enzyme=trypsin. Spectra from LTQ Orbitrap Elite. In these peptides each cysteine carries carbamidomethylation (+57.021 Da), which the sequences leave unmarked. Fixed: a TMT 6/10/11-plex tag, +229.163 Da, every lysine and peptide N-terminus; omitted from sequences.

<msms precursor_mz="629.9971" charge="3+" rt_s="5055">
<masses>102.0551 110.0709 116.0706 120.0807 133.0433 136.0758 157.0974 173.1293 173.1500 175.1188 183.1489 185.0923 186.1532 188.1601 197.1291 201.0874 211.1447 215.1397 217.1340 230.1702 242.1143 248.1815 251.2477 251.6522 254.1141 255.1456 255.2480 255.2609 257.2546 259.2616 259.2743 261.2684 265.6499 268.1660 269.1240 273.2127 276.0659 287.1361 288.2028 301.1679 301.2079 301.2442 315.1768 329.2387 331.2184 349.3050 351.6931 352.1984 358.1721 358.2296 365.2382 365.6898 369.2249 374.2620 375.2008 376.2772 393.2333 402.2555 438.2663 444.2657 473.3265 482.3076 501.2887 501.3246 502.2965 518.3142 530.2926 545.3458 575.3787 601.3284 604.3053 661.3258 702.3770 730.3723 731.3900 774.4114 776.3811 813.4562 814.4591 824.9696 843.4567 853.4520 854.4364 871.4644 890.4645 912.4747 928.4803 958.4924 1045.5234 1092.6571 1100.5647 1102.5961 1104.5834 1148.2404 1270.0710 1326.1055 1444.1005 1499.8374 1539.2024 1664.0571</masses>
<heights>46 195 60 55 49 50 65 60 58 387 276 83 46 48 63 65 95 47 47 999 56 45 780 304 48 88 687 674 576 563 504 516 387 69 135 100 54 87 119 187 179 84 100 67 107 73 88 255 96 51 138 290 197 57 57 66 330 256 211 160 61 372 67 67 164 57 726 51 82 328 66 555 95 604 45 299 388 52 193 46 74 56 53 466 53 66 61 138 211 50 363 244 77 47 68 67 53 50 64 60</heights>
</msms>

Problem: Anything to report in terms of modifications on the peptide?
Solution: Negative.

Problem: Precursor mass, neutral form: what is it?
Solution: M = (m/z − 1.00728) × 3 = 1886.969 Da.

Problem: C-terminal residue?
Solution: R = arginine.

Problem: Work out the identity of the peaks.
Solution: 102.0551 -> imm E | 110.0709 -> imm H | 136.0758 -> imm Y | 175.1188 -> y(1) | 230.1702 -> whole tag | 265.6499 -> b(2)(2+) | 268.1660 -> internal PIG | 287.1361 -> y(2)-NH3 | 301.1679 -> b(3)(2+) | 358.1721 -> y(3)-NH3 | 365.2382 -> a(1) | 365.6898 -> b(4)(2+) | 375.2008 -> y(3) | 393.2333 -> b(1) | 502.2965 -> a(2) | 530.2926 -> b(2) | 601.3284 -> b(3) | 604.3053 -> y(5) | 661.3258 -> y(6) | 702.3770 -> a(4) | 730.3723 -> b(4) | 774.4114 -> y(7) | 843.4567 -> b(5) | 853.4520 -> y(8)-H2O | 854.4364 -> y(8)-NH3 | 871.4644 -> y(8) | 912.4747 -> b(6)-H2O | 958.4924 -> y(9) | 1045.5234 -> y(10)

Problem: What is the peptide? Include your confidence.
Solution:
#1 YHAEISSPIGTQAER	99%

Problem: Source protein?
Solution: methylcrotonoyl-CoA carboxylase (MGAL_10B089608, A0A8B6HAN5), residues 25 to 39.